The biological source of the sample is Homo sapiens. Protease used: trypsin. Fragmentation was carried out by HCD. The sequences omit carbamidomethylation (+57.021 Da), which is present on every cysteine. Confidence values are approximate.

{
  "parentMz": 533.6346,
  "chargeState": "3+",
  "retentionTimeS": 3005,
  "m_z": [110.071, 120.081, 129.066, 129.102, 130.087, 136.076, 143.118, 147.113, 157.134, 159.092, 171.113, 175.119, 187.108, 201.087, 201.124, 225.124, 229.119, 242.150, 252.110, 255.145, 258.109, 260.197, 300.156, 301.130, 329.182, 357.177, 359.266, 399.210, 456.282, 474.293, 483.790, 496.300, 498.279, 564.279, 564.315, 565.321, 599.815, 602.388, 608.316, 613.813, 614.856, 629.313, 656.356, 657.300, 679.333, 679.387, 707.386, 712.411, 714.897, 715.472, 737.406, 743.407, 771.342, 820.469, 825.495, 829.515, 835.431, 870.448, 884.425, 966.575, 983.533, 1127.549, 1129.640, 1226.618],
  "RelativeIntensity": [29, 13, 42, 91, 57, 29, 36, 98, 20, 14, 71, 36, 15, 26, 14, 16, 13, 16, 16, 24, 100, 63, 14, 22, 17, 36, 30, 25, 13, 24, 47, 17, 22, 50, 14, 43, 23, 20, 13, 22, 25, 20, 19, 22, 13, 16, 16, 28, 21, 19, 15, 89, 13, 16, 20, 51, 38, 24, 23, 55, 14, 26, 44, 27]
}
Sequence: IGAEVYHNLKN(deam)VIK [firm]
Intensity explained: 66%
Source protein: Alpha-enolase (ENO1, P06733)
Protein's organism: Homo sapiens
Order not shown by the fragments: none
Fragment matches: y1 147.113, y2 260.197, y3 359.266, y4 474.293, y5 602.388, y6 715.472, y7 829.515, y8 966.575, y8++ 483.790, y9 1129.640, y9++ 565.321, y10++ 614.856, y12++ 714.897, y13++ 743.407, b2 171.113, b3 242.150, b8 884.425, y1-H2O 129.102, y1-NH3 130.087, y4-H2O 456.282, a2 143.118, int. GA 129.066, int. AE 201.087, int. EV-CO 201.124, int. EV 229.119, int. HN 252.110, int. GAE 258.109, int. AEV 300.156, int. YH 301.130, int. GAEV 357.177, Imm-H 110.071, Imm-Y 136.076